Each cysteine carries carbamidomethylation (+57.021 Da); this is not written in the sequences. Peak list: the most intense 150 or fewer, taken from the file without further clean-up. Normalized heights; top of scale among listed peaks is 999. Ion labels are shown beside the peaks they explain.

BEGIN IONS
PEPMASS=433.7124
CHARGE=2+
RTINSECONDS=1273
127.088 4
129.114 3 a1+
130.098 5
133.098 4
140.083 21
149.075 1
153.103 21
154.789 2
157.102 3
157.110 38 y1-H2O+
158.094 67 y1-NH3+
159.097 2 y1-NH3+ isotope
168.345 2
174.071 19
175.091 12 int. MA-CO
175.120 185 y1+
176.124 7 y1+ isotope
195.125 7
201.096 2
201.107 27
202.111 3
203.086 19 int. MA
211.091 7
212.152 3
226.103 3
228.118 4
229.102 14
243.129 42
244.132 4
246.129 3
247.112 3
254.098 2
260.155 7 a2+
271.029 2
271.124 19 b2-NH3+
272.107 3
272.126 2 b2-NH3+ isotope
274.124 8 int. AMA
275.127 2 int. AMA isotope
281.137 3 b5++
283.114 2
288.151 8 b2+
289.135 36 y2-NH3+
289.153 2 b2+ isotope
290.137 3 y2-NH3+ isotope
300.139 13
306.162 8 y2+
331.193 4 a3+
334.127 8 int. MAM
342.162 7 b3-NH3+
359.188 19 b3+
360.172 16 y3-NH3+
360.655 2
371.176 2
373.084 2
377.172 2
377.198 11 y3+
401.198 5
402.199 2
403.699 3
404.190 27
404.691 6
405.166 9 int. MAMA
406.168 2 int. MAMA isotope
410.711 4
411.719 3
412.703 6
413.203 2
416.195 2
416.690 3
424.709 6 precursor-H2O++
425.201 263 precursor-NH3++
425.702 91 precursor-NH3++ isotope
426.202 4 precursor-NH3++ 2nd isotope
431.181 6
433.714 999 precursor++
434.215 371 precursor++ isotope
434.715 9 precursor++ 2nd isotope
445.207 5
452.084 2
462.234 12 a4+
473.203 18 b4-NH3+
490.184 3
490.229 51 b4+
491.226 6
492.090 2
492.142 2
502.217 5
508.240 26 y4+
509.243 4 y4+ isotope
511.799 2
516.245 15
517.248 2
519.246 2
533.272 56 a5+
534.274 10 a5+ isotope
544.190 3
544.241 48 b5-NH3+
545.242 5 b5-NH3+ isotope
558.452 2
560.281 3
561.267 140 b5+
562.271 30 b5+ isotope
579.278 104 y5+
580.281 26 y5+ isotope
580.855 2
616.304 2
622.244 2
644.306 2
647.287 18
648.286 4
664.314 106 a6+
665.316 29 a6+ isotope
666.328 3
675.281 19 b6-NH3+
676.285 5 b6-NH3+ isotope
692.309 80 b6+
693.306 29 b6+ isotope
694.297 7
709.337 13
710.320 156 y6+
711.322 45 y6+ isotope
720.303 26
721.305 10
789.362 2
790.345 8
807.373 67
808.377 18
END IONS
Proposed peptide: RMAMAMR, 0.99
Mods: none; Chemical formula: C33H63N13O8S3; Calculated mass: 865.4085 Da; Intensity explained: 86%; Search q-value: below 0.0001; Order taken from the database: none

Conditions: Proteins were cut into peptides with trypsin. Measured on Orbitrap Exploris 480 (HCD).